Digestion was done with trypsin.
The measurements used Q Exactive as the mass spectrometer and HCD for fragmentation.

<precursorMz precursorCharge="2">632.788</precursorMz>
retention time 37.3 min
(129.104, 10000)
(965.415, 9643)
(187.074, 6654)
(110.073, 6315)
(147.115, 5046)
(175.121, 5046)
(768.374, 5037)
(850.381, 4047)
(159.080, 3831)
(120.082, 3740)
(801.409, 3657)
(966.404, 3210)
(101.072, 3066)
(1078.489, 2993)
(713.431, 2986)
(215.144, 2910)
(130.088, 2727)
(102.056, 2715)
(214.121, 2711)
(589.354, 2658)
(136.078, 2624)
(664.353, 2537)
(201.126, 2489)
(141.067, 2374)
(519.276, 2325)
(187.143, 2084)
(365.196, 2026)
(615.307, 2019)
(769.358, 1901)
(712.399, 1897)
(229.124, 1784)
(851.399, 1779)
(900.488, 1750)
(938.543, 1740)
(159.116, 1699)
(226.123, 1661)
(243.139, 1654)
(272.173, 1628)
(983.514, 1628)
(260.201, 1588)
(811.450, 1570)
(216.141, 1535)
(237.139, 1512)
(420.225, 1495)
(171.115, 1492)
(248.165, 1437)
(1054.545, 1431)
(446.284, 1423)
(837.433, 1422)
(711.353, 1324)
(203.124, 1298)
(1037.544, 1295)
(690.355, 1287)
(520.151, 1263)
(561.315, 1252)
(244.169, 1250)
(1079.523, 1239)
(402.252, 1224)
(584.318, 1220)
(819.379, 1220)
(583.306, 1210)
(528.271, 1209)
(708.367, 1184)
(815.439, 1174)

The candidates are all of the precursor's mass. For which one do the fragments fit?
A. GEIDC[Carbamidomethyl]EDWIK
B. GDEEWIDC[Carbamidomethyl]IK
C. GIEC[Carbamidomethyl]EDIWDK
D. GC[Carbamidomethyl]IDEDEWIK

A. The counts of b and y ions that match are 8 for A, 3 for B, 3 for C and 5 for D.

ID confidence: very strong
Fragment matches:
102.056: imm E
129.104: y1-H2O
130.088: y1-NH3
147.115: y1
159.080: a2
187.074: b2
260.201: y2
446.284: y3
561.315: y4
690.355: y5
850.381: y6
965.415: y7
1078.489: y8